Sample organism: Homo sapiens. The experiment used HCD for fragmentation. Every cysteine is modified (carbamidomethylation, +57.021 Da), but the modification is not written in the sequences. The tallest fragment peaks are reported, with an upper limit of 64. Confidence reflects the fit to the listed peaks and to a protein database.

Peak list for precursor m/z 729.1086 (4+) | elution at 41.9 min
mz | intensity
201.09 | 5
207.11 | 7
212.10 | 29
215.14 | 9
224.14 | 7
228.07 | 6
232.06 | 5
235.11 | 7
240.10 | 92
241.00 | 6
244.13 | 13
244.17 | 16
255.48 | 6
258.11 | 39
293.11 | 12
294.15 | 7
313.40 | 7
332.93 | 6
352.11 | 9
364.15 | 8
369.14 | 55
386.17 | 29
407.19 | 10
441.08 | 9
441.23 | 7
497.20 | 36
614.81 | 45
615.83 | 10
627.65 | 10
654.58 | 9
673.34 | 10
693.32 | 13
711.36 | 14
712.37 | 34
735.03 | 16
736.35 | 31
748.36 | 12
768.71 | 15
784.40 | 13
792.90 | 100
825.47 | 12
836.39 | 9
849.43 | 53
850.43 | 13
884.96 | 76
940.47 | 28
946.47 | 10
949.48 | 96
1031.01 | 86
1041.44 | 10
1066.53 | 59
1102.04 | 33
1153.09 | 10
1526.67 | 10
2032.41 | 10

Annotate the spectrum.
201.09 internal-EA, 207.11 internal-AY-CO, 212.10 a2, 215.14 internal-LT, 235.11 internal-AY, 240.10 b2, 244.13 internal-TAA, 258.11 internal-QE, 293.11 internal-YE, 352.11 b3-NH3, 364.15 internal-AYE, 369.14 b3, 386.17 internal-QEQ, 407.19 internal-TAAY, 441.23 y3, 497.20 b4, 614.81 y10^2, 693.32 b6-H2O, 711.36 y18^3, 712.37 y6, 735.03 y19^3, 736.35 y12^2, 768.71 y20^3, 792.90 y13^2, 836.39 b8-NH3, 849.43 y14^2, 884.96 y15^2, 940.47 y16-H2O^2, 949.48 y16^2, 1031.01 y17^2, 1066.53 y18^2, 1102.04 y19^2

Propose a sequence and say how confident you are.
[-17.0265]-QQEQLTAAYEALLQDHEHLGTLHER (confidence 0.99)